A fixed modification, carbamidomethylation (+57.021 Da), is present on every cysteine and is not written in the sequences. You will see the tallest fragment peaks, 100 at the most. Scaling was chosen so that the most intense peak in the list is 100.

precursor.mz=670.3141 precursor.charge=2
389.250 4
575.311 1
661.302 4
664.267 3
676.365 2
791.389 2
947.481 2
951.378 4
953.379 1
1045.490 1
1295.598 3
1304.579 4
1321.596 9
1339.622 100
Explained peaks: y3 = 389.250, y5 = 575.311, y6 = 676.365, y7 = 791.389, y8 = 947.481, b5 = 664.267, b8 = 951.378, y9-NH3 = 1045.490, p-H2O²⁺ = 661.302, p = 1339.622
Best match: NYDRDTADTIR (prob. 99%)
Modifications: none; Chemical formula: C54H86N18O22; Mass error: -2.1 ppm; Share of listed intensity explained: 87%; Bonds covered: 5 of 10; Measured neutral mass: 1338.614 Da

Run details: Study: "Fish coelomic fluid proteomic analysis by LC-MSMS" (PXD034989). Digestion enzyme: trypsin. Acquisition instrument: timsTOF Pro.